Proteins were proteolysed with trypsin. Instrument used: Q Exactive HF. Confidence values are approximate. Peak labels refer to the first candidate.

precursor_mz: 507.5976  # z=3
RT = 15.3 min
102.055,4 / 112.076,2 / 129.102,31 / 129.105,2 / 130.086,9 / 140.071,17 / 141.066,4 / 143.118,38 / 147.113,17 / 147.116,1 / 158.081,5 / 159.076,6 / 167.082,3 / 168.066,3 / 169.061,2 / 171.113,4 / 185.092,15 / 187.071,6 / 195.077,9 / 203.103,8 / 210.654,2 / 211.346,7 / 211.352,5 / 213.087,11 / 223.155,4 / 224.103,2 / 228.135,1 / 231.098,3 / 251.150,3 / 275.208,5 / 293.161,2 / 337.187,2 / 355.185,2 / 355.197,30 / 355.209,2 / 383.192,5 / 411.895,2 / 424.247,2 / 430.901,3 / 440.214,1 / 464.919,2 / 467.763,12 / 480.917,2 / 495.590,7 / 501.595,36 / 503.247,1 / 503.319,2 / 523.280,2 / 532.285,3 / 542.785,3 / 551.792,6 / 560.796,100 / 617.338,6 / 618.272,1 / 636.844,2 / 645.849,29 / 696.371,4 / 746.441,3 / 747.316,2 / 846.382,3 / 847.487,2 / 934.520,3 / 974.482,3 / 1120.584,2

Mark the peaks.
147.113 y1 +K | 275.208 y2 +K | 503.319 y4 +EV | 746.441 y6 +KD | 847.487 y7 +T | 424.247 y7 2+ | 934.520 y8 +S | 467.763 y8 2+ | 532.285 y9 2+ +E | 1120.584 y10 +G | 560.796 y10 2+ | 617.338 y11 2+ +I | 411.895 y11 3+ | 645.849 y12 2+ +G | 430.901 y12 3+ | 696.371 y13 2+ +T | 231.098 b2 +ET | 129.102 y1-H2O | 130.086 y1-NH3 | 523.280 y9-H2O 2+ | 551.792 y10-H2O 2+ | 636.844 y12-H2O 2+ | 213.087 b2-H2O | 383.192 b4-H2O | 440.214 b5-H2O | 102.055 a1 | 203.103 a2 | 501.595 parent-H2O 3+ | 141.066 internal TG-H2O | 143.118 internal GI-CO | 159.076 internal TG | 169.061 internal GE-H2O | 171.113 internal GI | 187.071 internal GE | 228.135 internal GIG

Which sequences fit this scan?
1) ETGIGESTKDEVKK, probability 99%